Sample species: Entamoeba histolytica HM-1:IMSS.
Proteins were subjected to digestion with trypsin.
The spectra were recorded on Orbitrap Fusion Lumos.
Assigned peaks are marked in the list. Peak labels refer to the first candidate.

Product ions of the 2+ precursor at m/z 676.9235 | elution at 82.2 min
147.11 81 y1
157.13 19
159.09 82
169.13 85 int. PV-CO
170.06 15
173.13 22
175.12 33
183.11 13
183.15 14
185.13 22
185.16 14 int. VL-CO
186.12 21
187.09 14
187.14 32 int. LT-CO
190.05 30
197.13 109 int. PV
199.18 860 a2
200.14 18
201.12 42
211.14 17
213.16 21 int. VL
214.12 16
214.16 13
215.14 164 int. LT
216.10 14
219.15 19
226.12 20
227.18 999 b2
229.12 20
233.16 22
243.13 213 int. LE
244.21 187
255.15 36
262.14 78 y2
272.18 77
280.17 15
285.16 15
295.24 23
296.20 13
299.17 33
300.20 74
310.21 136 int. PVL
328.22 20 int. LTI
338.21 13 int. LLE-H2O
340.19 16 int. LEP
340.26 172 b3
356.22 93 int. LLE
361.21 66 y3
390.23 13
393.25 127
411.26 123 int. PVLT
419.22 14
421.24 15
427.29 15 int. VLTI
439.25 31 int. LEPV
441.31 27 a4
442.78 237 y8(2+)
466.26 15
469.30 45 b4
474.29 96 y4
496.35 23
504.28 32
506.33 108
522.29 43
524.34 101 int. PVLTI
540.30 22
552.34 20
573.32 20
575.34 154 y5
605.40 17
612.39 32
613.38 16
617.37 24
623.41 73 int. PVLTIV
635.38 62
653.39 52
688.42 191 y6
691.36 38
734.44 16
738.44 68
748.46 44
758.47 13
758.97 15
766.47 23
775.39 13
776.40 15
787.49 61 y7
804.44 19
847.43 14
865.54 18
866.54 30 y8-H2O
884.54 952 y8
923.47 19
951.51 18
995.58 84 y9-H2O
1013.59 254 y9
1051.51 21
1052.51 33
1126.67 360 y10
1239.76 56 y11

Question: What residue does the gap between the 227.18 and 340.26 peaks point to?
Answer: Subtraction gives 113.08, which matches the residue mass of leucine or isoleucine (L/I) (113.08).

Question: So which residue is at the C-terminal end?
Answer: It is lysine (K).

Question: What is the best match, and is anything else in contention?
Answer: {"ILLEPVLTIVDK": "99%"}

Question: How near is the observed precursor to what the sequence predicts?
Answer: The theoretical value, m/z 676.9236, yields a relative error of -0.2 ppm.

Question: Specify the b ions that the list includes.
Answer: b2, b3 and b4.

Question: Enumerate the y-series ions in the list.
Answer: y1, y2, y3, y4, y5, y6, y7, y8, y9, y10 and y11.